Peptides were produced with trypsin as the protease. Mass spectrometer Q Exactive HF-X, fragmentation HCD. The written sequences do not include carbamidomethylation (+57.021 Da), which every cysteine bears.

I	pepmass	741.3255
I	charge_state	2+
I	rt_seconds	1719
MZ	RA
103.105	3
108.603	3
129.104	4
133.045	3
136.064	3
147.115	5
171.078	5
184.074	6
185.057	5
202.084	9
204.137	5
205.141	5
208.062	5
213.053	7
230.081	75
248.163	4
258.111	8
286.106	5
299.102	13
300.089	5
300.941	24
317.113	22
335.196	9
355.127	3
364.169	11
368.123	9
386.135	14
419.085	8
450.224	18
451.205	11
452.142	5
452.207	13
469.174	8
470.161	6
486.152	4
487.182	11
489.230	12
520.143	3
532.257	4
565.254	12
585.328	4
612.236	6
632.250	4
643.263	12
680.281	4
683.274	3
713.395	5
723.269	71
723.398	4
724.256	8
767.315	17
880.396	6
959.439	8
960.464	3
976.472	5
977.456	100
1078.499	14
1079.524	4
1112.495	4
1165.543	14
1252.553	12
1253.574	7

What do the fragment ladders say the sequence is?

The 2+ precursor at m/z 741.3255 corresponds to a neutral mass of 1480.636 Da.

Start at 19.018 (water plus a proton) and follow the y series from the C-terminus:
y1 147.115: +128.097 = K
y2 248.163: +101.048 = T
y3 335.196: +87.033 = S
y4 450.224: +115.028 = a gap consistent with D
y5 565.254: +115.030 = D
y6 680.281: +115.027 = D
y7 767.315: +87.034 = S
y8 880.396: +113.081 = L/I
y9 977.456: +97.060 = P
y10 1078.499: +101.043 = T
y11 1165.543: +87.044 = S
Subtract the last y ion from the whole peptide (MH+): 316.10 = a gap, left open

b ions: N-terminus first, starting mass one proton (1.007):
b2 230.081: +229.074 = possibly D + N (order not shown)
b3 317.113: +87.032 = S

The steps fix {229.074}SSTPLSDD{115.028}STK, where a mass stands for residues that they leave open. Each L may be isoleucine.

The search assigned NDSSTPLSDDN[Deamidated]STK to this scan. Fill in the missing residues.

ND accounts for the 229.074 gap (calc. 229.070).
N[Deamidated] accounts for the 115.028 gap (calc. 115.027).
The peptide's calculated mass is 1480.617 Da.

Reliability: very strong
Explained peaks:
y1+	147.115
y2+	248.163
y3+	335.196
y4+	450.224
y5+	565.254
y6+	680.281
y7+	767.315
y8+	880.396
y9+	977.456
y9++	489.230
y10+	1078.499
y11+	1165.543
y12+	1252.553
b2+	230.081
b3+	317.113
y1-H2O+	129.104
y9-H2O+	959.439
b2-NH3+	213.053
b3-H2O+	299.102
b3-NH3+	300.089
b4-H2O+	386.135
b5-H2O+	487.182
a2+	202.084
int(PLSDDN[Deamidated])	643.263